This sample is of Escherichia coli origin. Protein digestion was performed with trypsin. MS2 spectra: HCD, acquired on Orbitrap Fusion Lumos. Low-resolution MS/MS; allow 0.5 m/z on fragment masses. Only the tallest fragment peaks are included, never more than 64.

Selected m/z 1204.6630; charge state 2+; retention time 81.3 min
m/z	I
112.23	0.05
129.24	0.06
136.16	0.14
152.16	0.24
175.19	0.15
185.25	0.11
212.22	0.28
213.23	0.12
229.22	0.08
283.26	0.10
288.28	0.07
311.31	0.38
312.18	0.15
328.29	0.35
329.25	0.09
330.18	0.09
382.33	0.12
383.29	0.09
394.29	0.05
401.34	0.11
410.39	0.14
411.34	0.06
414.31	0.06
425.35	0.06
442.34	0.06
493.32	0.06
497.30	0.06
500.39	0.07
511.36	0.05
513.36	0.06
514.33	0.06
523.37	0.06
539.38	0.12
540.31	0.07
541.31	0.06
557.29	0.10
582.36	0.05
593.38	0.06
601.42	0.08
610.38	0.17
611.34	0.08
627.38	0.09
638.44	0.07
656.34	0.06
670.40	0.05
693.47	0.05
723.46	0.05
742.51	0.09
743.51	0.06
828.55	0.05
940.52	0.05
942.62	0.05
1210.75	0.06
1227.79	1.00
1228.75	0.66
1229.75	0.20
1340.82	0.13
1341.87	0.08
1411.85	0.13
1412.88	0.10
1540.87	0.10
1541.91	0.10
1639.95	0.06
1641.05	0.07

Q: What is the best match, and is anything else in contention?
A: LVDMPNVVEAIPGMNNITVILR, probability 90%

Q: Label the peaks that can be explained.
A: 175.19 y1, 288.28 y2, 401.34 y3, 500.39 y4, 601.42 y5, 828.55 y7, 942.62 y8, 1227.79 y11, 1340.82 y12, 1411.85 y13, 1540.87 y14, 1639.95 y15, 213.23 b2, 328.29 b3, 670.40 b6, 1210.75 y11-NH3, 185.25 a2, 1228.75 y11 isotope, 1341.87 y12 isotope, 1412.88 y13 isotope, 1541.91 y14 isotope, 1641.05 y15 isotope

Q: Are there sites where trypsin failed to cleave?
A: The peptide contains none.

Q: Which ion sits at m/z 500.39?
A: The peak at m/z 500.39 belongs to y4, i.e. the last 4 residues (VILR), charge 1+.